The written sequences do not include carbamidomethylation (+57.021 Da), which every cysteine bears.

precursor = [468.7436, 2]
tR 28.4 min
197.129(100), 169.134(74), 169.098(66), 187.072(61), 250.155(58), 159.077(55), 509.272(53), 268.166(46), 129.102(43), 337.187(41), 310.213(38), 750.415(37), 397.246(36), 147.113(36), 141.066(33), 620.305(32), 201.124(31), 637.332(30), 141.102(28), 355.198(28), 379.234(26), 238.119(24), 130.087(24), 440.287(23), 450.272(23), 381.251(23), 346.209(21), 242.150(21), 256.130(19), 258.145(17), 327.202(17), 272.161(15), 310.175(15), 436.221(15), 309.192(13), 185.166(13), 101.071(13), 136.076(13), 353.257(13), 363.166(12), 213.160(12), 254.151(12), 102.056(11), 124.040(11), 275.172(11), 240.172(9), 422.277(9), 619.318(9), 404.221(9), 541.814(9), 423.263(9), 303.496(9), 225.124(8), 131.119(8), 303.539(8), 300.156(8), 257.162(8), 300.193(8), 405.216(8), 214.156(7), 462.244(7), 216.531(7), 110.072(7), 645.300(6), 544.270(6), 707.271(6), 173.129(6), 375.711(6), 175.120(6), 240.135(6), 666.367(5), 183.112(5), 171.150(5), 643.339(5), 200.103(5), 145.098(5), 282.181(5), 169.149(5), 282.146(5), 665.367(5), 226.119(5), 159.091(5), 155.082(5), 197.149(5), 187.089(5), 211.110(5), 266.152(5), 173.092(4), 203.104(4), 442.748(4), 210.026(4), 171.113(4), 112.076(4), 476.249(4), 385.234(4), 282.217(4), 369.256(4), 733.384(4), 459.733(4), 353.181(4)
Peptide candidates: {"GELQYAQK": "99%"}
PTMs: none | Molecular formula: C41H65N11O14 | Theoretical neutral mass: 935.4712 Da | Error: +1.5 ppm | Explained intensity: 32% | Bond coverage: 6 of 7 | Measured neutral mass: 935.473 Da | Order not fixed by the main ion series: G1-E2
What each peak is: immonium Q = 101.071, immonium E = 102.056, y1-H2O = 129.102, y1-NH3 = 130.087, immonium Y = 136.076, y1 = 147.113, a2 = 159.077, b2 = 187.072, y2-H2O = 257.162, y2-NH3 = 258.145, a3 = 272.161, y2 = 275.172, b3-H2O = 282.146, b3 = 300.156, y3 = 346.209, internal QYA = 363.166, y6 2+ = 375.711, internal LQY = 405.216, parent-H2O 2+ = 459.733, internal LQYA = 476.249, y4 = 509.272, y5-NH3 = 620.305, y5 = 637.332, y6-NH3 = 733.384, y6 = 750.415

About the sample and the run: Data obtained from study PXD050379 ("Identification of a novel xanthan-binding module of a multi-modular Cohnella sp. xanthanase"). Species sampled: Cohnella sp. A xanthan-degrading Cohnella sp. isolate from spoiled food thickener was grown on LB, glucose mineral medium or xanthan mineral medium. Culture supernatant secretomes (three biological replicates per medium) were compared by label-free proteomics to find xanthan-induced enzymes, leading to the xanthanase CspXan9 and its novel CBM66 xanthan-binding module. Recorded for this sample: strain: 56 VKM B-36720; genome: JAZDQE000000000; material: culture supernatant (secretome); extract: in-gel tryptic digest. The digesting enzyme was trypsin. Peptides were fragmented with HCD and the spectra were recorded on Q Exactive HF.